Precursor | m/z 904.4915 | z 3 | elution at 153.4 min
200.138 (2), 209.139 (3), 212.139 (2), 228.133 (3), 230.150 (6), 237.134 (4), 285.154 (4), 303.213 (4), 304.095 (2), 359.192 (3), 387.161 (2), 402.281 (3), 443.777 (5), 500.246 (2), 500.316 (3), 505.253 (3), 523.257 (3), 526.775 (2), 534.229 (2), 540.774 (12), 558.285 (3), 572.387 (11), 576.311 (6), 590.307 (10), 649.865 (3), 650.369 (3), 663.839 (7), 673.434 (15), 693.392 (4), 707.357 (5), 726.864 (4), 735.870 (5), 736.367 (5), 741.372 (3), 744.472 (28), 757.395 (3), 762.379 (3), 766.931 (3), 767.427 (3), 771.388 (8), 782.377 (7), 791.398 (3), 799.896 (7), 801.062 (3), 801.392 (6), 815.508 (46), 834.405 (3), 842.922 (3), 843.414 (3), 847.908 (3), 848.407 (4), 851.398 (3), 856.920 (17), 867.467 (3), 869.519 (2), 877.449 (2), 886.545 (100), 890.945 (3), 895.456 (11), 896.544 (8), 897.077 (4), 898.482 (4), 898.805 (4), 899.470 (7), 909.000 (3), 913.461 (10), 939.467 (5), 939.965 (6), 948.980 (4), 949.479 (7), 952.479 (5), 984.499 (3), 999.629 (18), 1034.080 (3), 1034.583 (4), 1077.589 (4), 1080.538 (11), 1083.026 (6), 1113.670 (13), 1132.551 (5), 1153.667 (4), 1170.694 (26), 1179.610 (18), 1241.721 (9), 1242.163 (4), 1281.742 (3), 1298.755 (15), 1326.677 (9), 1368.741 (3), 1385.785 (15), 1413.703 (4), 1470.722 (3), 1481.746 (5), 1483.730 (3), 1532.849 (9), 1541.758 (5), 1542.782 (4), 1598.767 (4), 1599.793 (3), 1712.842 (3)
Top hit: TKEQASHLGGAVFSGAGNIAAATGLVKR, very strong, 99%
Mods: none; Formula: C117H195N37O37; Error: +0.4 ppm; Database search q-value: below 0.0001; Neutral mass: 2710.453 Da
Fragment assignments:
m/z 200.14: int(NI-CO)
m/z 212.14: b2-H2O
m/z 228.13: int(NI)
m/z 230.15: b2
m/z 285.15: int(GNI)
m/z 303.21: y2
m/z 359.19: b3
m/z 402.28: y3
m/z 443.78: y9²⁺
m/z 500.32: y10²⁺
m/z 505.25: b10²⁺
m/z 540.77: b11²⁺
m/z 558.29: b5
m/z 572.39: y5
m/z 590.31: b12²⁺
m/z 663.84: b13²⁺
m/z 673.43: y6
m/z 693.39: y15²⁺
m/z 707.36: b14²⁺
m/z 726.86: b15-H2O²⁺
m/z 735.87: b15²⁺
m/z 736.37: b15²⁺+i
m/z 744.47: y7
m/z 762.38: b16-H2O²⁺
m/z 766.93: y16²⁺
m/z 767.43: y16²⁺+i
m/z 771.39: b16²⁺
m/z 782.38: b7
m/z 799.90: b17²⁺
m/z 815.51: y8
m/z 847.91: b18-H2O²⁺
m/z 848.41: b18-NH3²⁺
m/z 856.92: b18²⁺
m/z 867.47: a8
m/z 869.52: y9-NH3
m/z 877.45: b8-H2O
m/z 886.55: y9
m/z 895.46: b8
m/z 898.48: parent-H2O³⁺
m/z 898.81: parent-NH3³⁺
m/z 909.00: y20²⁺
m/z 913.46: b19²⁺
m/z 939.97: b20-H2O²⁺
m/z 948.98: b20²⁺
m/z 949.48: b20²⁺+i
m/z 952.48: b9
m/z 984.50: b21²⁺
m/z 999.63: y10
m/z 1034.08: y22²⁺
m/z 1034.58: y22²⁺+i
m/z 1077.59: y23²⁺
m/z 1080.54: b11
m/z 1113.67: y11
m/z 1153.67: y12-NH3
m/z 1170.69: y12
m/z 1179.61: b12
m/z 1241.72: y13
m/z 1298.76: y14
m/z 1326.68: b13
m/z 1385.79: y15
m/z 1413.70: b14
m/z 1470.72: b15
m/z 1532.85: y16
m/z 1541.76: b16
m/z 1712.84: b18

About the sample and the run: Species listed for the study: Macaca mulatta and Rattus norvegicus. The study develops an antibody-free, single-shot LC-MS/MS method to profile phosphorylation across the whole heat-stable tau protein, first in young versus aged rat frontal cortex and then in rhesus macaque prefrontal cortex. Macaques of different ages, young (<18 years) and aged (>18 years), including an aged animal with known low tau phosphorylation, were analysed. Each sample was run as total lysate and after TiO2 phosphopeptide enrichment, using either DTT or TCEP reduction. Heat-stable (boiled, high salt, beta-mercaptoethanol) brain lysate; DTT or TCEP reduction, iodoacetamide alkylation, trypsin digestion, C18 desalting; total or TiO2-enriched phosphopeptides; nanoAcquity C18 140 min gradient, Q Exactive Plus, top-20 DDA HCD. Experimental condition: material: dorsolateral prefrontal cortex; time: 25.3 years of age; age group: aged; extract: heat-stable fraction, total lysate (unenriched). Enzyme used for proteolysis: trypsin.